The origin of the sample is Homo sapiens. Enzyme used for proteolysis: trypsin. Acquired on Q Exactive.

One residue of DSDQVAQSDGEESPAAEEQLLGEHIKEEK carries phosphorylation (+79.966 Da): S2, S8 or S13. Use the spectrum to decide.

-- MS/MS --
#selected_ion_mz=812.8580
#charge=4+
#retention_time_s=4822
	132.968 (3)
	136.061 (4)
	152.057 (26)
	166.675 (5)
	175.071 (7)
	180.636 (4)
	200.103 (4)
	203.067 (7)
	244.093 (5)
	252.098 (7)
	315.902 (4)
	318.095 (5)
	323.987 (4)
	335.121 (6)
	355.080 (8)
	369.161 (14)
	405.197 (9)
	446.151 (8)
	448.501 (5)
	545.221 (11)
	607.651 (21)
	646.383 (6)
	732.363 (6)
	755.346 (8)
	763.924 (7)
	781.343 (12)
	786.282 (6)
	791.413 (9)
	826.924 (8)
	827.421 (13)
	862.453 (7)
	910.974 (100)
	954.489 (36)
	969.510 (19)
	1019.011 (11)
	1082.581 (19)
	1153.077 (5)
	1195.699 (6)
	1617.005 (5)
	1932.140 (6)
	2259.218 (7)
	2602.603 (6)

y17^2 at 954.489 and y18^2 at 1019.011: consistent with S8, not with S13. Agreement with b2 at 203.067, b4 at 446.151 and b5 at 545.221 is found for S8 but not for S2. S8 bears the modification, and the peptide is DSDQVAQS(ph)DGEESPAAEEQLLGEHIKEEK.

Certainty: 0.98
Assignments:
405.197 y3
646.383 y5
969.510 y8
1082.581 y9
791.413 y13^2
826.924 y14^2
862.453 y15^2
910.974 y16^2
607.651 y16^3
954.489 y17^2
1019.011 y18^2
203.067 b2
318.095 b3
446.151 b4
545.221 b5
175.071 a2
200.103 internal AQ
244.093 internal DQ
827.421 y14^2+i